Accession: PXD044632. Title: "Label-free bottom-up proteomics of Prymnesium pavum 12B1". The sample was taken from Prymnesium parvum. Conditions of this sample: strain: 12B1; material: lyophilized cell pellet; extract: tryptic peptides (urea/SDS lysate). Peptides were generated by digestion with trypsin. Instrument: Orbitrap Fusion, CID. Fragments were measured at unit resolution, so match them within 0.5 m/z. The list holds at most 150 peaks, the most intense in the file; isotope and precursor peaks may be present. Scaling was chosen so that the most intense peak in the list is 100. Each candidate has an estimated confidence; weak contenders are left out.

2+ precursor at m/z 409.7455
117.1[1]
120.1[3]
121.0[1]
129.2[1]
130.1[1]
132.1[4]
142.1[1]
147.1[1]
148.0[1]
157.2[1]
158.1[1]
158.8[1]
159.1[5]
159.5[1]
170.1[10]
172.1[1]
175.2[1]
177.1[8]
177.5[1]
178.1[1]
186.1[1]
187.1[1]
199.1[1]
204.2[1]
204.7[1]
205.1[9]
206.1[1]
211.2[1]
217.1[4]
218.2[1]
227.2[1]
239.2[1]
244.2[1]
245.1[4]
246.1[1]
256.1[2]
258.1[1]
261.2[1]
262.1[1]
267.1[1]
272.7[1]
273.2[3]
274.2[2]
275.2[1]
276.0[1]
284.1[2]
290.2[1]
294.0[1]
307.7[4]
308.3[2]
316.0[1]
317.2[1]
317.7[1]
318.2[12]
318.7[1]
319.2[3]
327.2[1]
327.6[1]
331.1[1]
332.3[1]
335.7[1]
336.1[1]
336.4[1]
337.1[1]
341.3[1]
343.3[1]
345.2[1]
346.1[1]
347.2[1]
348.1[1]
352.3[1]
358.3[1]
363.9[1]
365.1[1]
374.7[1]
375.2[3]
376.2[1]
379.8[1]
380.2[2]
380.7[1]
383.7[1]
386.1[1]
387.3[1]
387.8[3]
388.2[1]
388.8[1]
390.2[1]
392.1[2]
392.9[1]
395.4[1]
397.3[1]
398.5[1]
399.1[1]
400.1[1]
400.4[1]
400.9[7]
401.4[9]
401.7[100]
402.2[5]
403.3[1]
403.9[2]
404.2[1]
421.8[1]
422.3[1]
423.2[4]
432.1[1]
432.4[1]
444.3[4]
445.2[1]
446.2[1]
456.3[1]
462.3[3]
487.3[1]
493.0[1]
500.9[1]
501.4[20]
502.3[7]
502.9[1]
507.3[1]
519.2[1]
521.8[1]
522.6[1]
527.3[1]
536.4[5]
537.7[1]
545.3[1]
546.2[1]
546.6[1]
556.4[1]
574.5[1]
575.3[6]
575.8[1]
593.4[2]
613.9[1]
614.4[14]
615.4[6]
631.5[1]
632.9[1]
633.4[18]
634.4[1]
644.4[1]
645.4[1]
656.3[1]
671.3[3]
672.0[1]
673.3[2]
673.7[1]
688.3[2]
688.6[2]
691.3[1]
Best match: GFLGGLVR (98%)
Calculated mass: 817.4810 Da; Precursor mass error: -5.6 ppm; Cleavages seen: 4 of 7; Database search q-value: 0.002; From protein: Myosin motor domain-containing protein (AB1Y20_007233, A0AB34IVI2); Position in protein: 165-172; Species: Prymnesium parvum; Observed mass: 817.476 Da; Residues the ladder does not order: G1-F2, G5-L6, V7-R8
Annotated peaks: 120.1 (immonium F) | 177.1 (a2) | 205.1 (b2) | 274.2 (y2) | 307.7 (y6++) | 318.2 (b3) | 375.2 (b4) | 376.2 (b4 iso1) | 400.9 (precursor-H2O++) | 401.7 (precursor-NH3++) | 444.3 (y4) | 445.2 (y4 iso1) | 501.4 (y5) | 502.3 (y5 iso1) | 614.4 (y6) | 615.4 (y6 iso1)